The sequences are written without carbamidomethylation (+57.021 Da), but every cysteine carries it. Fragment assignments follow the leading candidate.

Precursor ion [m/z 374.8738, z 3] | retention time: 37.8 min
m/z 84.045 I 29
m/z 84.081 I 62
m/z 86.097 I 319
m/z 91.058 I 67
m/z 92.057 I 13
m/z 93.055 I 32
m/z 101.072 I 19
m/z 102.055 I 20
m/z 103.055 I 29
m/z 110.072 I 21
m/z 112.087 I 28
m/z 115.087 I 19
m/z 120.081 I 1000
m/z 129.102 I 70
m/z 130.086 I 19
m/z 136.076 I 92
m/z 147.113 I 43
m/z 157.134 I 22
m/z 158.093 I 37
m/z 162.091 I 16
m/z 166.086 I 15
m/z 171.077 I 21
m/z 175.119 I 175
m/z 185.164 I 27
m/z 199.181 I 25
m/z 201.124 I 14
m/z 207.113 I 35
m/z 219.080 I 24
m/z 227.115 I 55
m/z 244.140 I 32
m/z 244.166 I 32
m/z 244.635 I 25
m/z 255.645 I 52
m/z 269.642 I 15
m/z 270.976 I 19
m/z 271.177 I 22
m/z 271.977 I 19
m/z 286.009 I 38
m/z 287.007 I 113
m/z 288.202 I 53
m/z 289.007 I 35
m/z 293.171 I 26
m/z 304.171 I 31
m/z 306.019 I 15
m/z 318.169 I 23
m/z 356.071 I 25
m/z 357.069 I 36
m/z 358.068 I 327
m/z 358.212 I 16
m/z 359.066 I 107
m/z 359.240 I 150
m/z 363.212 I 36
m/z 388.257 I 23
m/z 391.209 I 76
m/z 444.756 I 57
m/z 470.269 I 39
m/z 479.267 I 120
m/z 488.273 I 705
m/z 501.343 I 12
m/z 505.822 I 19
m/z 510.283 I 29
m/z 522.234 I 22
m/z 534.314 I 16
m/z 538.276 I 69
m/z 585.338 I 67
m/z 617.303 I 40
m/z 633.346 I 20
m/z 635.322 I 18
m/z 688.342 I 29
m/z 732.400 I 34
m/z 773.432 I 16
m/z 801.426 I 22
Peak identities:
Imm-E-H2O	84.045
Imm-L/I	86.097
Imm-E	102.055
Imm-R-NH3	112.087
Imm-F	120.081
y1-NH3	158.093
y1	175.119
a2	207.113
internal SR	244.140
b4^2	269.642
y2-NH3	271.177
y2	288.202
y5^2	293.171
b5^2	318.169
y3	359.240
a3	363.212
b3	391.209
y7^2	444.756
y4-H2O	470.269
y8-H2O^2	479.267
y8^2	488.273
a4	510.283
b4	538.276
y5	585.338
y6	732.400
Interpretation: FSRFPEALR
Posterior probability: 99%
Chemical formula: C52H79N15O13
Mass error: +1.2 ppm
Bonds covered: 8 of 8
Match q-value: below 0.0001
Order taken from the database: none

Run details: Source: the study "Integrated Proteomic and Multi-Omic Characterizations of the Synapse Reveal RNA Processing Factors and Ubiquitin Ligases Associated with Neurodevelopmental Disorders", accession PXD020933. Organisms in this study: Homo sapiens and Mus musculus. Proteins were digested with trypsin. The spectra come from Q Exactive, and fragmentation was by HCD.